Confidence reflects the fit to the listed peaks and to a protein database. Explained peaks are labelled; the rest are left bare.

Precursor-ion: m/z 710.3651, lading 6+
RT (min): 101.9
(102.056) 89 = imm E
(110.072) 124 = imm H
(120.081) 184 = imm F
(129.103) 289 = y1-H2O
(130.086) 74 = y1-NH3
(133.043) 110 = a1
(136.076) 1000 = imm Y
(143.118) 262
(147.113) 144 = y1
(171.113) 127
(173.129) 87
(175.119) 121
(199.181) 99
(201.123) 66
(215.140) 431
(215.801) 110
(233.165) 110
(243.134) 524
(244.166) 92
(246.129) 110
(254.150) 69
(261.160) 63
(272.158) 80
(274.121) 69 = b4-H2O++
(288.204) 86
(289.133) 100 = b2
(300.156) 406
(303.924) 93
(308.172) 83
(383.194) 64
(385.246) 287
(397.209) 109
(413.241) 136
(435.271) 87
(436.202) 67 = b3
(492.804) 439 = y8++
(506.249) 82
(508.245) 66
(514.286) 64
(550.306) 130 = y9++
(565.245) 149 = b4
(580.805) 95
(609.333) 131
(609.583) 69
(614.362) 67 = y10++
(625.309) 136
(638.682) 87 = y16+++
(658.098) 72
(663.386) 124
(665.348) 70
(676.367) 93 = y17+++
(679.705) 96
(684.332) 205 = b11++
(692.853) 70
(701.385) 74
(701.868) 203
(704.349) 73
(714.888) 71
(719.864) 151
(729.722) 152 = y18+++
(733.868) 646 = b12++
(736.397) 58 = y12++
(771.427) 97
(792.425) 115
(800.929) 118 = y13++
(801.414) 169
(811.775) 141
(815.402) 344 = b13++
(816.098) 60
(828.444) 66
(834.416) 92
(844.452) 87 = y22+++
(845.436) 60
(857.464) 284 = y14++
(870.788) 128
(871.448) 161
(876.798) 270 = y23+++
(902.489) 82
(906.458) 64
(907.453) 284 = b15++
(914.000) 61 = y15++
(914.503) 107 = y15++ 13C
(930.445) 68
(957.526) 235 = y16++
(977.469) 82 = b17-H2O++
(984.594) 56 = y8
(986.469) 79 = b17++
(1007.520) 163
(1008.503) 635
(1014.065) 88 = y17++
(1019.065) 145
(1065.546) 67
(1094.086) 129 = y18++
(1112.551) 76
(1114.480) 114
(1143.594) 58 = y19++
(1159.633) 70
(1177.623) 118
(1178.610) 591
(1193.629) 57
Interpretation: C[Carbamidomethyl]KFEPPLFHPNVYPSGTVC[Carbamidomethyl]LSILEEDKDWRPAITIK
Estimated confidence: high
Modified residues: carbamidomethylation on C1 and carbamidomethylation on C19
Formula: C195H298N48O55S2
Monoisotopic mass: 4256.1439 Da
Mass error: +0.7 ppm
Matched intensity: 43%
Backbone bonds with an ion: 20 of 35
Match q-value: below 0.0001
Organism: Mus musculus
Observed mass: 4256.147 Da
Further peaks fit a co-eluting peptide: LEGLTDEINFLR (2+), giving y1 at 175.12; b2 at 243.13; y2 at 288.20; b3 at 300.16; b4 at 413.24; y3 at 435.27; b5 at 514.29; b8 at 871.45; y8 at 1007.52; y10 at 1177.62

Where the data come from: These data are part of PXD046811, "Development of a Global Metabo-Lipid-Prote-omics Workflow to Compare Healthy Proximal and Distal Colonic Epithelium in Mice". Sampled organism(s): Mus musculus. Sample conditions: genotype: wild type; health: healthy. Digest: trypsin. For these measurements the instrument was Q Exactive HF-X and fragmentation was done by HCD.